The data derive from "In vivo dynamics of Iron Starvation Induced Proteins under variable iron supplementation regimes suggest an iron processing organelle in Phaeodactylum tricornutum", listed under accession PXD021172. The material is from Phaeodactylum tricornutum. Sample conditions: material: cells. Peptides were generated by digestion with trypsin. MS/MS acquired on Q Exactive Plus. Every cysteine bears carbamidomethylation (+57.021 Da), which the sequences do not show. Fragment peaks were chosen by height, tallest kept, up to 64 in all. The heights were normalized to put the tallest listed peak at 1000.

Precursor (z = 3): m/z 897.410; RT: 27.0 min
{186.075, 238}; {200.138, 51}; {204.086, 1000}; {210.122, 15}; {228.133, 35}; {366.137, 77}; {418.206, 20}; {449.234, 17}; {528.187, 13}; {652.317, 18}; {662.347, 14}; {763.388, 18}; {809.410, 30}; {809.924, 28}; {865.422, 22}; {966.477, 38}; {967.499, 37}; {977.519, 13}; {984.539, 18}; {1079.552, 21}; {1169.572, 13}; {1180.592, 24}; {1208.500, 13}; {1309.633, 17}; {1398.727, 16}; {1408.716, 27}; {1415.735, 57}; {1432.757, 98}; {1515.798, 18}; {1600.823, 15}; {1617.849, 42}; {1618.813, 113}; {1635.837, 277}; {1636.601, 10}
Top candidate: QVVETLTNVN[+1257.4494]STK
Posterior probability: 0.90
Modifications: an N-glycan of composition HexNAc3Hex4 on N10
Chemical formula: C108H184N20O58
Monoisotopic mass: 2689.2063 Da
Matched intensity: 78%
Bonds covered: 5 of 12
Organism: Phaeodactylum tricornutum
Precursor neutral mass: 2689.208 Da
Order not fixed by the main ion series: Q1-V2, V3-E4, T5-L6, N8-V9, N10-K13
What each peak is:
{186.075, 238} [HexNAc-H2O]; {200.138, 51} [a2]; {204.086, 1000} [HexNAc]; {210.122, 15} [b2-H2O]; {228.133, 35} [b2]; {366.137, 77} [HexHexNAc]; {418.206, 20} [none]; {449.234, 17} [y4]; {528.187, 13} [Hex2HexNAc]; {652.317, 18} [none]; {662.347, 14} [y6]; {763.388, 18} [y7]; {809.410, 30} [none]; {809.924, 28} [none]; {865.422, 22} [none]; {966.477, 38} [none]; {967.499, 37} [b9-NH3]; {977.519, 13} [y9]; {984.539, 18} [b9]; {1079.552, 21} [none]; {1169.572, 13} [none]; {1180.592, 24} [none]; {1208.500, 13} [none]; {1309.633, 17} [none]; {1398.727, 16} [none]; {1408.716, 27} [none]; {1415.735, 57} [none]; {1432.757, 98} [Y0]; {1515.798, 18} [none]; {1600.823, 15} [none]; {1617.849, 42} [none]; {1618.813, 113} [none]; {1635.837, 277} [Y1]; {1636.601, 10} [none]